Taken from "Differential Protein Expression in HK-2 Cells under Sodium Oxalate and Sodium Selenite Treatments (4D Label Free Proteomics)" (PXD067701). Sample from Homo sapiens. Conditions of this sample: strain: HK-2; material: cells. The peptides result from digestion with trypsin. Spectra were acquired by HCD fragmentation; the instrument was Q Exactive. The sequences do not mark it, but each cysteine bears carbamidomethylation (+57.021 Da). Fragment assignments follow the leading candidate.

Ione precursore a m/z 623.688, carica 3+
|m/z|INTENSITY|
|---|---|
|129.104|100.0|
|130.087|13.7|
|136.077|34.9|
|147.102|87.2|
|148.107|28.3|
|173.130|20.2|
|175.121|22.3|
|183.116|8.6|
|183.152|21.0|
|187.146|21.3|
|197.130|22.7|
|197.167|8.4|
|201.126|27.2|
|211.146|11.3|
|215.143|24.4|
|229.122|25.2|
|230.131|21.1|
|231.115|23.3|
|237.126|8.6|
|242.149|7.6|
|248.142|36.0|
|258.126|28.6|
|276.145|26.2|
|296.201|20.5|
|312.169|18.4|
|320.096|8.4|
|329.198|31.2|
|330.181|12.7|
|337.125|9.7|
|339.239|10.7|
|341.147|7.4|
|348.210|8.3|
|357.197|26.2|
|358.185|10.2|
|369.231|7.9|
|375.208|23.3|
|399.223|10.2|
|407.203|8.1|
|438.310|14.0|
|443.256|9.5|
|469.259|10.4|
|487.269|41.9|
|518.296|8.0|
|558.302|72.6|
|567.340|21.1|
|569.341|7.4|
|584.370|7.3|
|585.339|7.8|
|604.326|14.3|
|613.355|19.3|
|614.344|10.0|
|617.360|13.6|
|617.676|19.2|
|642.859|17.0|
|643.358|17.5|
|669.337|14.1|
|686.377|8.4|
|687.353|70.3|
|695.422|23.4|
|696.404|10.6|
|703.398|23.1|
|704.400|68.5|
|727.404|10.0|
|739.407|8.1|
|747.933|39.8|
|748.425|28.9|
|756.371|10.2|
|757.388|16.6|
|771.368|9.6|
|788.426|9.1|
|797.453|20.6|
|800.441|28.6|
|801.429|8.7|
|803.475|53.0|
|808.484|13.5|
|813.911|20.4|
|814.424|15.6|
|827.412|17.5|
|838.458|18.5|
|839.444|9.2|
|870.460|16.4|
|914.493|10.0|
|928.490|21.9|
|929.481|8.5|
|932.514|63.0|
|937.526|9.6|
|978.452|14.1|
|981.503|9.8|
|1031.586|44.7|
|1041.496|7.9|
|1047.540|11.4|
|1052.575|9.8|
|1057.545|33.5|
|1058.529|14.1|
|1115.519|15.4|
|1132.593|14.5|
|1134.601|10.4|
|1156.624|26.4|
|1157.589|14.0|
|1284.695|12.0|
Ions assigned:
| m/z | ion |
|---|---|
| 175.121 | y1 |
| 248.142 | a2 |
| 258.126 | b2-H2O |
| 312.169 | y3-NH3 |
| 329.198 | y3 |
| 357.197 | b3-H2O |
| 358.185 | b3-NH3 |
| 375.208 | b3 |
| 469.259 | y5-H2O |
| 487.269 | y5 |
| 558.302 | y6 |
| 567.340 | b5-H2O |
| 585.339 | b5 |
| 617.676 | precursor-H2O+++ |
| 642.859 | y12++ |
| 643.358 | y12++ iso1 |
| 669.337 | y7-H2O |
| 687.353 | y7 |
| 695.422 | b6-H2O |
| 696.404 | b6-NH3 |
| 739.407 | y14-NH3++ |
| 747.933 | y14++ |
| 797.453 | y15++ |
| 800.441 | y8 |
| 839.444 | b16-NH3++ |
| 928.490 | y9 |
| 1052.575 | b9-NH3 |
| 1057.545 | y10 |
| 1156.624 | y11 |
| 1284.695 | y12 |
Candidates, best first:
  QFVPIKVEQIEAGTPGR, 99%
Modifications: none | Molecular formula: C84H137N23O25 | Matched intensity: 35% | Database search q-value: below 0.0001 | Precursor neutral mass: 1868.042 Da | Order taken from the database: Q1-F2, P4-I5, G13-T14, P15-G16